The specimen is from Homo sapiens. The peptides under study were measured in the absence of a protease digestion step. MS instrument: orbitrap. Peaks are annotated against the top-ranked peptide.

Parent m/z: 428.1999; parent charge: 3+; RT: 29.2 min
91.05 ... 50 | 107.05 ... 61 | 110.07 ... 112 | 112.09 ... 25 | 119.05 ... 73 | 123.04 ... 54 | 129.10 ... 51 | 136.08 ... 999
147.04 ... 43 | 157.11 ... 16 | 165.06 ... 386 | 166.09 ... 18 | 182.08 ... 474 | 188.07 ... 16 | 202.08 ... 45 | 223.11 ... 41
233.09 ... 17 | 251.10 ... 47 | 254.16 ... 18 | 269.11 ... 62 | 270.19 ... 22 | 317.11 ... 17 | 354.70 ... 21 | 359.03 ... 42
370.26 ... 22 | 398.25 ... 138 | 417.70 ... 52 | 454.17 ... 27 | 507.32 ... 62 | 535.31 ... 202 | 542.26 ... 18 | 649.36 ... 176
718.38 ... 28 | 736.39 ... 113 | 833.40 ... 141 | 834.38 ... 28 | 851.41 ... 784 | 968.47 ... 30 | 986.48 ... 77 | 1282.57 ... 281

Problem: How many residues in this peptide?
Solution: Its length is 10 residues.

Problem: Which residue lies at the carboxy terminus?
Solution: Tyrosine [Y].

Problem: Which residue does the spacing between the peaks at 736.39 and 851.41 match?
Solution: The observed gap, 115.02, agrees with the residue mass of aspartate (D), 115.03.

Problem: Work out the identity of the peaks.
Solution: {"y1": 182.08, "y2": 269.11, "b2": 270.19, "b3": 398.25, "b4": 535.31, "b5": 649.36, "b6": 736.39, "b7": 851.41, "y2-18": 251.10, "b6-18": 718.38, "b7-18": 833.40, "b7-17^2": 417.70, "b9-18^2": 542.26, "a3": 370.26, "a4": 507.32, "internal NS": 202.08, "internal NSD": 317.11, "H immonium": 110.07, "R-17 immonium": 112.09, "Y immonium": 136.08}

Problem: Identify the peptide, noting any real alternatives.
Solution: RIQHNSDYSY
Certainty: high, 99%
Close rivals: -

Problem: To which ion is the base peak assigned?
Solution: The peak at m/z 136.08 is the ion Y immonium, which here means the immonium ion of tyrosine.

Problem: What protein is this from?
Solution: Trafficking protein particle complex subunit 8 (TRAPPC8, Q9Y2L5), residues 172 to 181.

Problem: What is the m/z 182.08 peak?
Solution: You are looking at y1 at m/z 182.08, which corresponds to the last residue (Y), charge 1+.